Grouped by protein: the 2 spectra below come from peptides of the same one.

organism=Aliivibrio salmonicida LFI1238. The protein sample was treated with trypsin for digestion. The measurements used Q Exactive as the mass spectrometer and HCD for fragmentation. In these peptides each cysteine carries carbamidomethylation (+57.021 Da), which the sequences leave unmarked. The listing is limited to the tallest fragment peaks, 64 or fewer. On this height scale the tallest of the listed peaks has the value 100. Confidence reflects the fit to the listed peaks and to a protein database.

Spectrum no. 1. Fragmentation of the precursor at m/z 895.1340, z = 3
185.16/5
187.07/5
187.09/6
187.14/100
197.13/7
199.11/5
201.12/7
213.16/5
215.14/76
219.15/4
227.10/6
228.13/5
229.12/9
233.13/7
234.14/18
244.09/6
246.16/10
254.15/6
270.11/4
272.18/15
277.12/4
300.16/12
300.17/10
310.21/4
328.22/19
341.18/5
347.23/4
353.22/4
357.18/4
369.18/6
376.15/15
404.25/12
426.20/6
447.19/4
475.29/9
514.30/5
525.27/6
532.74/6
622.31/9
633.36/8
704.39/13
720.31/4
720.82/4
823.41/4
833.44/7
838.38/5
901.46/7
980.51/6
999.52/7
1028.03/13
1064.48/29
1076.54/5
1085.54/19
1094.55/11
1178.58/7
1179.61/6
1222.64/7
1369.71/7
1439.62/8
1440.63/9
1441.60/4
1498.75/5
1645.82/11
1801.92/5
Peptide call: TILWN[+0.9840]GPVGVFEFKNFEAGTAGISK
Probability correct: 99%
Fragment assignments:
187.14 a2
197.13 b2-H2O
201.12 IS internal
215.14 b2
234.14 y2
254.15 GPV internal
270.11 N[+0.9840]GP internal
272.18 LW-CO internal
277.12 FE internal
300.17 LW internal
310.21 b3-H2O
328.22 b3
347.23 y3
353.22 PVGV internal
369.18 N[+0.9840]GPV internal
404.25 y4
475.29 y5
514.30 b4
633.36 y7
704.39 y8
823.41 y15++
833.44 y9
901.46 y17++
980.51 y10
999.52 y19++
1028.03 y20++
1076.54 y11-H2O
1085.54 y21++
1094.55 y11
1178.58 y22++
1222.64 y12
1369.71 y13
1498.75 y14
1645.82 y15
1801.92 y17

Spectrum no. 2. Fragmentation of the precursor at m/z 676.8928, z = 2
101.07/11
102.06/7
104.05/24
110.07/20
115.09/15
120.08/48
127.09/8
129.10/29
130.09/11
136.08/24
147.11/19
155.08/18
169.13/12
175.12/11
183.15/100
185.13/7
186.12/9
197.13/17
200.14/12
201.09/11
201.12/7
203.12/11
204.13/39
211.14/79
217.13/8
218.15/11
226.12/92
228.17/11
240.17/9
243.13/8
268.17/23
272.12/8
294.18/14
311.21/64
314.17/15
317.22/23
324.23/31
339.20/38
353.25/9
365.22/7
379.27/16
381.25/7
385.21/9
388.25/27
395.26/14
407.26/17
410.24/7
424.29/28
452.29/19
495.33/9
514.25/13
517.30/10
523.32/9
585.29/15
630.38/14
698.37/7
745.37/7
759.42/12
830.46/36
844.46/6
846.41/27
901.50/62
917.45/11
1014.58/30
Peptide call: AGPLLAAELEALGK
Probability correct: 99%
Fragment assignments:
101.07 a2
102.06 imm(E)
129.10 y1-H2O
130.09 y1-NH3
147.11 y1
186.12 y2-H2O
204.13 y2
226.12 b3
268.17 GPL internal
272.12 AAE internal
311.21 a4
314.17 AEL internal
317.22 y3
324.23 PLL internal
339.20 b4
381.25 GPLL internal
385.21 LAAE internal
388.25 y4
395.26 PLLA internal
424.29 a5
452.29 b5
495.33 a6
517.30 y5
523.32 b6
630.38 y6
759.42 y7
830.46 y8
901.50 y9
1014.58 y10

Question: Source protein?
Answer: Phosphoglycerate kinase (pgk, B6EMW2).

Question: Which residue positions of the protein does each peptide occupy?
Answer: AGPLLAAELEALGK (163-176), TILWNGPVGVFEFKNFEAGTAGISK (303-327).

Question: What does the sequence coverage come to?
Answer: The peptides cover 39 of the 387 residues, i.e. 10%.